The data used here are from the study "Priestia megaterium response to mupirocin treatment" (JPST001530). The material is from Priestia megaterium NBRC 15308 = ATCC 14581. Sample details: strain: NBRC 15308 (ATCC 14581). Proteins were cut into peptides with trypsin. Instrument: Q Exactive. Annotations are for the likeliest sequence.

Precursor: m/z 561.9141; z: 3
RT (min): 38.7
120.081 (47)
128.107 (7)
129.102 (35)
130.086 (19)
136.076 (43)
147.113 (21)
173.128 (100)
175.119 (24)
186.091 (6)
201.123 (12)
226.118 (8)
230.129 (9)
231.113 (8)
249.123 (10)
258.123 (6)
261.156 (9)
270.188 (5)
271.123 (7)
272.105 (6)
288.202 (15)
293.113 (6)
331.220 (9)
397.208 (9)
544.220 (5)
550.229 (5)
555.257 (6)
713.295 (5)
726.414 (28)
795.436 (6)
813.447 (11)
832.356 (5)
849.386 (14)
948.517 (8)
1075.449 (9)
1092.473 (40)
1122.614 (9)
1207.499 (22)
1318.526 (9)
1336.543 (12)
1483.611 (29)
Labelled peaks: 175.119 -> y1, 331.220 -> y2, 849.386 -> y6, 1092.473 -> y8, 1207.499 -> y9, 1336.543 -> y10, 1483.611 -> y11, 201.123 -> b2, 832.356 -> y6-NH3, 1075.449 -> y8-NH3, 1318.526 -> y10-H2O, 173.128 -> a2, 120.081 -> imm. F
Candidate peptides: {"SLFEDNEMEEERR": "99%"}
Modifications: none
Molecular formula: C68H106N20O28S
Theoretical neutral mass: 1682.7206 Da
Precursor error: -0.1 ppm
Share of listed intensity explained: 51%
Backbone bonds with an ion: 7 of 12
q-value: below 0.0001
From protein: ATP-dependent DNA helicase (pcrA, A0A0B6AB41)
Location: 589-601
Residues whose order the peaks leave open: S1-L2, N6-E7, M8-E11